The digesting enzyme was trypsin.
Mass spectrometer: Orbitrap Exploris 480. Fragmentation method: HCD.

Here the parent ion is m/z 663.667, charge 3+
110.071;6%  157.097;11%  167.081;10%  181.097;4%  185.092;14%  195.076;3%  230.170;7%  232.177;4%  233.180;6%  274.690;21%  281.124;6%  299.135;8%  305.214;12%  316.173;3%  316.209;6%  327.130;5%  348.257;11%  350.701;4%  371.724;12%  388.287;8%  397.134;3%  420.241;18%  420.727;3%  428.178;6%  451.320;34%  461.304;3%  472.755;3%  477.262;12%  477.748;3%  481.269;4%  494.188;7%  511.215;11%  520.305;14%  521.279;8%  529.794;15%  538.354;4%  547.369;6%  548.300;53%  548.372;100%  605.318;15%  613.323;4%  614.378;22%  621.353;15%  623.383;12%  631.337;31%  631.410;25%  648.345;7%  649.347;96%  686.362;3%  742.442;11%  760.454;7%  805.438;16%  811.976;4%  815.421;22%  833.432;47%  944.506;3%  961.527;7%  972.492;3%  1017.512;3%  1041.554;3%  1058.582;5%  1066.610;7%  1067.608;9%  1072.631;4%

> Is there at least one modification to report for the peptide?
Yes, report a TMTpro tag on the N-terminus, phosphorylation on T11 and a TMTpro tag on K13.

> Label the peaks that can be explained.
internal PS-CO (157.097); internal PS-H2O (167.081); internal PS (185.092); y(2)²⁺ (274.690); internal PSN-H2O (281.124); internal PSN (299.135); cleaved tag (305.214); y(3)-H3PO4²⁺ (316.209); b(1) (420.241); internal PSNE (428.178); y(1) (451.320); b(2) (477.262); y(6)-H3PO4²⁺ (481.269); a(3) (520.305); y(7)-H3PO4²⁺ (529.794); b(3) (548.300); y(2) (548.372); a(4) (621.353); b(4)-H2O (631.337); y(3)-H3PO4 (631.410); b(4) (649.347); y(4)-H3PO4 (760.454); a(6) (805.438); b(6)-H2O (815.421); b(6) (833.432); y(6)-H3PO4 (961.527); b(8) (1017.512); y(7)-H3PO4 (1058.582)

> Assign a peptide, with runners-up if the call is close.
(+304.21)-DGATPSPSNET(+79.97)PK(+304.21)
Probability: 0.99